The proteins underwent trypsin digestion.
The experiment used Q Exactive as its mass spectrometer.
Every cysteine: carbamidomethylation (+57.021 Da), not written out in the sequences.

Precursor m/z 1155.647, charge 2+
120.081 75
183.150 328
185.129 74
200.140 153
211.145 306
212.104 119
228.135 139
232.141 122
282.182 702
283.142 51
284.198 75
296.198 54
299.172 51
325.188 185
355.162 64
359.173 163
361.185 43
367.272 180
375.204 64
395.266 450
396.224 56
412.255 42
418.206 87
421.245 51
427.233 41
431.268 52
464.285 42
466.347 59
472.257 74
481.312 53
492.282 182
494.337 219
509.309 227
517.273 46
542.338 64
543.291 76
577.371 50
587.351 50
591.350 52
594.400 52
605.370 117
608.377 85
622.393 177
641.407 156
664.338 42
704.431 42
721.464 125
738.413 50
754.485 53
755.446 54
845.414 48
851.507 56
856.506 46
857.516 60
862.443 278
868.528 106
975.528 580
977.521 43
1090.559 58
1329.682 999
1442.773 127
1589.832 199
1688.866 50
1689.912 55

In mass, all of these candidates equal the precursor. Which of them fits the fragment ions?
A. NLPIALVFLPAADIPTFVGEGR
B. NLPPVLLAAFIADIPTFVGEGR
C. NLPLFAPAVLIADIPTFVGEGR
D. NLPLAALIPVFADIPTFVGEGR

Option A, NLPIALVFLPAADIPTFVGEGR.

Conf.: high
Ions assigned: 120.081 = immonium F | 183.150 = internal LP-CO | 185.129 = internal IA | 200.140 = a2 | 211.145 = internal LP | 228.135 = b2 | 232.141 = y2 | 282.182 = internal PIA | 284.198 = internal ALV | 325.188 = b3 | 355.162 = internal PAAD | 361.185 = y3 | 395.266 = internal LPIA | 418.206 = y4 | 421.245 = b4-NH3 | 431.268 = internal ALVF | 481.312 = a5 | 492.282 = b5-NH3 | 494.337 = internal PIALV | 509.309 = b5 | 517.273 = y5 | 594.400 = a6 | 605.370 = b6-NH3 | 622.393 = b6 | 641.407 = internal PIALVF | 664.338 = y6 | 704.431 = b7-NH3 | 721.464 = b7 | 845.414 = y8-NH3 | 851.507 = b8-NH3 | 862.443 = y8 | 868.528 = b8 | 975.528 = y9 | 1090.559 = y10 | 1329.682 = y13 | 1442.773 = y14 | 1589.832 = y15